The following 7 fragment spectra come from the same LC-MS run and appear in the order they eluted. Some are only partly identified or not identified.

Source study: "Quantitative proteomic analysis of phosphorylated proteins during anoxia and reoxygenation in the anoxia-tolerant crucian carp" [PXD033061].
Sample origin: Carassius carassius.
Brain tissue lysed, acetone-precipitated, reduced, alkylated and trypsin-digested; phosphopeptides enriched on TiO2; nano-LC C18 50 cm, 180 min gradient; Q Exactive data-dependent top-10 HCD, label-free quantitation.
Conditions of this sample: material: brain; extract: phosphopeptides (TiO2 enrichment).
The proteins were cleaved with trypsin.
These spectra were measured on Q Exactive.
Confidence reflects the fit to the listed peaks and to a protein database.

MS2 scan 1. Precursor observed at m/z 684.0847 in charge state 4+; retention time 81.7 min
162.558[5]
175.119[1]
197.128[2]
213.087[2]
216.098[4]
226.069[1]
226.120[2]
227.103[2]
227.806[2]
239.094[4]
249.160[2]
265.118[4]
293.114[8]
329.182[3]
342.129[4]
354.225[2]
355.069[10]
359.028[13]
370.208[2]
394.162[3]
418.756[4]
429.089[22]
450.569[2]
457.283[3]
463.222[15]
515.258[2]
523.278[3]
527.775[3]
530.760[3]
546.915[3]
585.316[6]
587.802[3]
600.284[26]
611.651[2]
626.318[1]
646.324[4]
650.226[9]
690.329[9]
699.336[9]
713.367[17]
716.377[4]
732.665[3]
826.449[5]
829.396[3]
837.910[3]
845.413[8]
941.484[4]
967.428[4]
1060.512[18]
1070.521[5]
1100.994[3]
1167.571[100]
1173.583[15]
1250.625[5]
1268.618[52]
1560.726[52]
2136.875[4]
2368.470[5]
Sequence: KQTVQMESQIYETPEDIIHGSGSR
P(correct): 99%
Could also be: n/a
Cleavages seen: 15 of 23 | Precursor neutral mass: 2732.310 Da
Marked peaks:
162.558[5] "?"
175.119[1] "y1"
197.128[2] "?"
213.087[2] "?"
216.098[4] "internal SQ"
226.069[1] "?"
226.120[2] "?"
227.103[2] "internal PE"
227.806[2] "?"
239.094[4] "?"
249.160[2] "?"
265.118[4] "internal YE-CO"
293.114[8] "internal YE"
329.182[3] "internal QTV"
342.129[4] "internal PED"
354.225[2] "?"
355.069[10] "?"
359.028[13] "?"
370.208[2] "?"
394.162[3] "internal YET"
418.756[4] "?"
429.089[22] "?"
450.569[2] "?"
457.283[3] "b4"
463.222[15] "y5"
515.258[2] "?"
523.278[3] "?"
527.775[3] "?"
530.760[3] "b9^2+"
546.915[3] "?"
585.316[6] "?"
587.802[3] "?"
600.284[26] "y6"
611.651[2] "?"
626.318[1] "?"
646.324[4] "?"
650.226[9] "?"
690.329[9] "y13-H2O^2+"
699.336[9] "y13^2+"
713.367[17] "y7"
716.377[4] "b6"
732.665[3] "?"
826.449[5] "y8"
829.396[3] "?"
837.910[3] "?"
845.413[8] "b7"
941.484[4] "y9"
967.428[4] "?"
1060.512[18] "b9"
1070.521[5] "y10"
1100.994[3] "?"
1167.571[100] "y11"
1173.583[15] "b10"
1250.625[5] "y12-H2O"
1268.618[52] "y12"
1560.726[52] "y14"
2136.875[4] "?"
2368.470[5] "?"

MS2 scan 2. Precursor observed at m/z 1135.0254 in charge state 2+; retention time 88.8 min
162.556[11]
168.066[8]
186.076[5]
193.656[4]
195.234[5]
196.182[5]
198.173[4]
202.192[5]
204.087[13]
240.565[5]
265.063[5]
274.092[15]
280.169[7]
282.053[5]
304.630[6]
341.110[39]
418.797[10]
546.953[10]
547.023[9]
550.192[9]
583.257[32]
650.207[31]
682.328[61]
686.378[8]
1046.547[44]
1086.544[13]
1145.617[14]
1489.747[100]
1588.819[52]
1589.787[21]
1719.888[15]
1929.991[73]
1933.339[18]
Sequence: DGS(ph)PLMVTENVTSATTTHVTK
P(correct): 90%
Could also be: n/a
Cleavages seen: 7 of 20 | Precursor neutral mass: 2268.036 Da
Marked peaks:
162.556[11] "?"
168.066[8] "?"
186.076[5] "?"
193.656[4] "?"
195.234[5] "?"
196.182[5] "?"
198.173[4] "?"
202.192[5] "?"
204.087[13] "?"
240.565[5] "?"
265.063[5] "?"
274.092[15] "?"
280.169[7] "?"
282.053[5] "?"
304.630[6] "?"
341.110[39] "?"
418.797[10] "?"
546.953[10] "?"
547.023[9] "?"
550.192[9] "b5"
583.257[32] "b6-H3PO4"
650.207[31] "?"
682.328[61] "b7-H3PO4"
686.378[8] "y6"
1046.547[44] "y10"
1086.544[13] "?"
1145.617[14] "y11"
1489.747[100] "y14"
1588.819[52] "y15"
1589.787[21] "?"
1719.888[15] "?"
1929.991[73] "y18"
1933.339[18] "?"

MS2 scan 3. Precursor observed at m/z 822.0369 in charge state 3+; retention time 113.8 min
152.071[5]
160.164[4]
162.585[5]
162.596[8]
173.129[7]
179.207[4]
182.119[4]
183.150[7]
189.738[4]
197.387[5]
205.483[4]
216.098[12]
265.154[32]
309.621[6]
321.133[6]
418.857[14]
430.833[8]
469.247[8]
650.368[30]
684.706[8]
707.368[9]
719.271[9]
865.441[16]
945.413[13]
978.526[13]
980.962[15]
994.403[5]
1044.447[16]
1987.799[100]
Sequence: SQSVDVSSVHHNDS(ph)LEEGVIFV
P(correct): 20%
Could also be: SQSVDVS(ph)SVHHNDSLEEGVIFV, 15%; SQSVDVSS(ph)VHHNDSLEEGVIFV, 15%; SQS(ph)VDVSSVHHNDSLEEGVIFV, 15%
These differ only in where the modification sits.
Precursor neutral mass: 2463.089 Da
Marked peaks under the best match:
152.071[5] "?"
160.164[4] "?"
162.585[5] "?"
162.596[8] "?"
173.129[7] "?"
179.207[4] "?"
182.119[4] "?"
183.150[7] "?"
189.738[4] "?"
197.387[5] "?"
205.483[4] "?"
216.098[12] "b2"
265.154[32] "y2"
309.621[6] "?"
321.133[6] "?"
418.857[14] "?"
430.833[8] "?"
469.247[8] "?"
650.368[30] "?"
684.706[8] "?"
707.368[9] "?"
719.271[9] "?"
865.441[16] "?"
945.413[13] "b18-H3PO4^2+"
978.526[13] "?"
980.962[15] "?"
994.403[5] "b18^2+"
1044.447[16] "?"
1987.799[100] "b18"

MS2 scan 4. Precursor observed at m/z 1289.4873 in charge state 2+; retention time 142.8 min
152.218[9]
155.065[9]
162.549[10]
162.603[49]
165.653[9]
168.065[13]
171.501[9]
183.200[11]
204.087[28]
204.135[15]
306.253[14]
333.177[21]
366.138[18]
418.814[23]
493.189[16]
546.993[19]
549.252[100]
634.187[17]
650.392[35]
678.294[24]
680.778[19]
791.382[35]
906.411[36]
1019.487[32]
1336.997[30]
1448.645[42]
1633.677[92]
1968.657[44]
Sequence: TEDGEWEWS(ph)DDELDLESEEGK
P(correct): 90%
Could also be: n/a
Cleavages seen: 7 of 20 | Precursor neutral mass: 2576.960 Da
Marked peaks:
152.218[9] "?"
155.065[9] "?"
162.549[10] "?"
162.603[49] "?"
165.653[9] "?"
168.065[13] "?"
171.501[9] "?"
183.200[11] "?"
204.087[28] "?"
204.135[15] "y2"
306.253[14] "?"
333.177[21] "y3"
366.138[18] "?"
418.814[23] "?"
493.189[16] "?"
546.993[19] "?"
549.252[100] "y5"
634.187[17] "?"
650.392[35] "?"
678.294[24] "y6"
680.778[19] "?"
791.382[35] "y7"
906.411[36] "y8"
1019.487[32] "y9"
1336.997[30] "?"
1448.645[42] "?"
1633.677[92] "y14-H3PO4"
1968.657[44] "?"

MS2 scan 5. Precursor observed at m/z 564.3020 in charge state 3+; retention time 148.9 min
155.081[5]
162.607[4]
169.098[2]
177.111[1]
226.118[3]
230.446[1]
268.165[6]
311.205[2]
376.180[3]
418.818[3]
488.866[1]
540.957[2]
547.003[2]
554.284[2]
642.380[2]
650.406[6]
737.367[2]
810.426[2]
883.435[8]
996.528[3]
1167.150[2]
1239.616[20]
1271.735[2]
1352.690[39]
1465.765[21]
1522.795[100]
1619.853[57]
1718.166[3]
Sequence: APGLLDQIGRFFGGDK
P(correct): 99%
Could also be: n/a
Cleavages seen: 8 of 15 | Precursor neutral mass: 1689.884 Da
Marked peaks:
155.081[5] "internal PG"
162.607[4] "?"
169.098[2] "b2"
177.111[1] "?"
226.118[3] "b3"
230.446[1] "?"
268.165[6] "internal PGL"
311.205[2] "?"
376.180[3] "y4"
418.818[3] "?"
488.866[1] "?"
540.957[2] "?"
547.003[2] "?"
554.284[2] "y10-NH3^2+"
642.380[2] "?"
650.406[6] "?"
737.367[2] "?"
810.426[2] "y15^2+"
883.435[8] "y8"
996.528[3] "y9"
1167.150[2] "?"
1239.616[20] "y11"
1271.735[2] "?"
1352.690[39] "y12"
1465.765[21] "y13"
1522.795[100] "y14"
1619.853[57] "y15"
1718.166[3] "?"

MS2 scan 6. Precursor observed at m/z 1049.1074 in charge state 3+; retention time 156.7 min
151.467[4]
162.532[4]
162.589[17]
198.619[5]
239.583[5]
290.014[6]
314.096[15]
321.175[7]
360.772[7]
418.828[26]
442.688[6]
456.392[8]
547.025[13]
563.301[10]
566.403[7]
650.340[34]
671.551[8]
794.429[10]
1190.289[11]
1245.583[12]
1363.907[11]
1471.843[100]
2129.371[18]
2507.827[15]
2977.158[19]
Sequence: S(ph)DEEDTNDDDDDIDPQTIDKLIEISSK
P(correct): 60%
Could also be: n/a
Precursor neutral mass: 3144.300 Da
Marked peaks:
151.467[4] "?"
162.532[4] "?"
162.589[17] "?"
198.619[5] "?"
239.583[5] "?"
290.014[6] "?"
314.096[15] "b3-H3PO4"
321.175[7] "y3"
360.772[7] "?"
418.828[26] "?"
442.688[6] "?"
456.392[8] "?"
547.025[13] "?"
563.301[10] "y5"
566.403[7] "?"
650.340[34] "?"
671.551[8] "?"
794.429[10] "?"
1190.289[11] "?"
1245.583[12] "y22^2+"
1363.907[11] "?"
1471.843[100] "y13"
2129.371[18] "?"
2507.827[15] "?"
2977.158[19] "?"

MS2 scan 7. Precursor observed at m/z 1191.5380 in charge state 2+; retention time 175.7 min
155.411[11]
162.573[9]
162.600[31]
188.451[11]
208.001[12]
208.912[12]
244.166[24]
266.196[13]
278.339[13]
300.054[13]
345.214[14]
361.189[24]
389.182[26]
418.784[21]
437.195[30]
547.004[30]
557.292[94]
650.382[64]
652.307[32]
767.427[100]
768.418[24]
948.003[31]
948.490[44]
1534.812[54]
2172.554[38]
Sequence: (pyro)-QPT(ph)PPPS(ph)PPPELSFPLPDTPK
P(correct): 85%
Could also be: n/a
Cleavages seen: 5 of 20 | Precursor neutral mass: 2381.061 Da
Marked peaks:
155.411[11] "?"
162.573[9] "?"
162.600[31] "?"
188.451[11] "?"
208.001[12] "?"
208.912[12] "?"
244.166[24] "y2"
266.196[13] "?"
278.339[13] "?"
300.054[13] "?"
345.214[14] "y3"
361.189[24] "?"
389.182[26] "b4-H3PO4"
418.784[21] "?"
437.195[30] "?"
547.004[30] "?"
557.292[94] "y5"
650.382[64] "?"
652.307[32] "?"
767.427[100] "y7"
768.418[24] "?"
948.003[31] "y18-H3PO4^2+"
948.490[44] "?"
1534.812[54] "y14"
2172.554[38] "?"